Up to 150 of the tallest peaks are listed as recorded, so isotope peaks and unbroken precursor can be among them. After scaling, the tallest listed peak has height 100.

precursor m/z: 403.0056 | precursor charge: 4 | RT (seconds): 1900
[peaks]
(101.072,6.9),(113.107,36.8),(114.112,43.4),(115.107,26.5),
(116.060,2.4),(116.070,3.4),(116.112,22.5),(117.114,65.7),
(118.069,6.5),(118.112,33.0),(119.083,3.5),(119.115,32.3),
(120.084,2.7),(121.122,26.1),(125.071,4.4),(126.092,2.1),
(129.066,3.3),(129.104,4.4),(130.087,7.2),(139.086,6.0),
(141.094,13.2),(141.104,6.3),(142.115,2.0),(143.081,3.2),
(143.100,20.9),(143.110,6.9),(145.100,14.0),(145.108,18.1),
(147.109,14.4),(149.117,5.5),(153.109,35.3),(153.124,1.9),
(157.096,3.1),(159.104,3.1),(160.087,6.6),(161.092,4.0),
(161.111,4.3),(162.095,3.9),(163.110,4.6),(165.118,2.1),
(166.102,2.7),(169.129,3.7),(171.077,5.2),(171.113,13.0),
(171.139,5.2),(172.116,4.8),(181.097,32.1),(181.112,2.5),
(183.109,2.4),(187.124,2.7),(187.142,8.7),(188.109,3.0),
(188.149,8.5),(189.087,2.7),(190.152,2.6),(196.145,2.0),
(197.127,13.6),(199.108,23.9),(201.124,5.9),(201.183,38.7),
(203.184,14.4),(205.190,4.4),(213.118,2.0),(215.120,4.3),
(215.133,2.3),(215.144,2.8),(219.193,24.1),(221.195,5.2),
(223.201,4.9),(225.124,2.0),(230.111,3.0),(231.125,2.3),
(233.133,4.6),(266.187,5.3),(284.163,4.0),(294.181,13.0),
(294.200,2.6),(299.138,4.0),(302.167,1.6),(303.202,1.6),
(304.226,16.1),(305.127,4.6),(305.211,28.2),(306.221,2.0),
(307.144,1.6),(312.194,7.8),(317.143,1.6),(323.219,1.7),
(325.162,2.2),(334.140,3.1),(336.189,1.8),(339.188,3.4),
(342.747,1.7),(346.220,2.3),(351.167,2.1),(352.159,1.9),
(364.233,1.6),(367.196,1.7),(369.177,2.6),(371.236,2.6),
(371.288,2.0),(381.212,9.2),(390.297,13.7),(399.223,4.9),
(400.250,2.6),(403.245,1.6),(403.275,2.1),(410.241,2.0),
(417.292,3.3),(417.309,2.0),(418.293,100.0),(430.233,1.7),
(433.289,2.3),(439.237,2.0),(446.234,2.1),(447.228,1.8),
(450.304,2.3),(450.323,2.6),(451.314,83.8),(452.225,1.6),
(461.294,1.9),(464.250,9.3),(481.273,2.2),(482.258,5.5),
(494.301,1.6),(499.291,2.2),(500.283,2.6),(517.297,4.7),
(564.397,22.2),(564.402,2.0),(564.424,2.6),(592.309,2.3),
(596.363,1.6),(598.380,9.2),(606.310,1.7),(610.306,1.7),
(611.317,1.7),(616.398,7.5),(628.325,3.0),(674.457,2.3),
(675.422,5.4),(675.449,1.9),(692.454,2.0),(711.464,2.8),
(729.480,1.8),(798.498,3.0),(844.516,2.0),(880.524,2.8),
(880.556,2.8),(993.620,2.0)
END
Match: (itraq8)-IPTISTQLK(itraq8) (near certain)
PTMs: an iTRAQ 8-plex tag on the N-terminus and an iTRAQ 8-plex tag on K9; Monoisotopic mass: 1608.0072 Da; Precursor error: -8.6 ppm; Share of listed intensity explained: 47%; Bonds covered: 6 of 8; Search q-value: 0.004; Organism: Mus musculus; Stretches of unproven order: P2-T3, S5-T6
Fragment annotation: reporter ion (113.11); reporter ion (114.11); reporter ion (115.11); reporter ion (116.11); reporter ion (117.11); reporter ion (118.11); reporter ion (119.12); reporter ion (121.12); int TIS (302.17); tag ion (305.21); int STQ (317.14); a1 (390.30); int PTIS (399.22); b1 (418.29); y1 (451.31); y2 (564.40); y8(2+) (596.36); b3-H2O (598.38); b3 (616.40); int PTISTQ (628.33); y3-NH3 (675.42); y3 (692.45); b4-H2O (711.46); b4 (729.48); b5-H2O (798.50); y5 (880.52); y6 (993.62)

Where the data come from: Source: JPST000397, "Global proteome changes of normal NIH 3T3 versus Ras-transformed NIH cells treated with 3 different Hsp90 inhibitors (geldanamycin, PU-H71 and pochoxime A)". The material is from Mus musculus. Sample conditions: material: cultured fibroblast cells; time: 24 h treatment; medium: DMEM with 10% fetal bovine serum; mixed in run: normal NIH-3T3 and Ras-transformed NIH-3T3 cells treated with vehicle (DMSO), geldanamycin, PU-H71 or pochoxime A. Digested with trypsin. The experiment used TripleTOF 5600 as its mass spectrometer.